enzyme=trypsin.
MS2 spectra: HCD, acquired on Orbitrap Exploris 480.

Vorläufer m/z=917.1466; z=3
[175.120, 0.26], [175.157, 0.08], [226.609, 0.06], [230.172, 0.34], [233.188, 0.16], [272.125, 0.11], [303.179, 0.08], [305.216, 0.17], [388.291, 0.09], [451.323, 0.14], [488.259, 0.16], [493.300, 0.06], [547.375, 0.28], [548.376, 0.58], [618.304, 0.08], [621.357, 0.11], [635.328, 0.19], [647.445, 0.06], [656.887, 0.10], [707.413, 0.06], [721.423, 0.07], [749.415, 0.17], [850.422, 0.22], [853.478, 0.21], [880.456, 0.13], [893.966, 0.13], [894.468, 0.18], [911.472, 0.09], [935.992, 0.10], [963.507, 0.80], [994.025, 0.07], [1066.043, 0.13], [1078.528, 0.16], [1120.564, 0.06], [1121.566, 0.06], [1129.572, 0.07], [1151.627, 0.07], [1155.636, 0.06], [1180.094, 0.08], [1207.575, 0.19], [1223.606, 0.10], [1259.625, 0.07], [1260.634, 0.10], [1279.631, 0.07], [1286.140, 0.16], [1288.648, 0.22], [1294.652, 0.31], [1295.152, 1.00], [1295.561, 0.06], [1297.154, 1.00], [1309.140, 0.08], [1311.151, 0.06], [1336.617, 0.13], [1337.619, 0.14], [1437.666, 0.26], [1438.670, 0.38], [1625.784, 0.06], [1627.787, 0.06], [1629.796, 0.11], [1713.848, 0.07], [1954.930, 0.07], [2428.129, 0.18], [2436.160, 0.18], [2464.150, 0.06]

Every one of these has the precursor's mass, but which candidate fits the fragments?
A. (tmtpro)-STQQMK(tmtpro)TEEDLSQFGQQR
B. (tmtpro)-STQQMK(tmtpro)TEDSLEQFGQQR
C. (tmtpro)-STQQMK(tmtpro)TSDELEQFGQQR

(tmtpro)-STQQMK(tmtpro)TEEDLSQFGQQR, candidate A.

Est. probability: 99%
What each peak is: 175.120 is y1; 303.179 is y2; 488.259 is y4; 635.328 is y5; 850.422 is y7; 963.507 is y8; 1078.528 is y9; 1207.575 is y10; 1336.617 is y11; 1437.666 is y12; 493.300 is b2; 621.357 is b3; 749.415 is b4; 880.456 is b5; 656.887 is b6(2+); 707.413 is b7(2+); 893.966 is b10(2+); 994.025 is b12(2+); 618.304 is y5-NH3; 1120.564 is y16-NH3(2+); 721.423 is a4; 911.472 is prec-NH3(3+); 305.216 is intact tag; 894.468 is b10(2+) 13C; 1337.619 is y11 13C; 1438.670 is y12 13C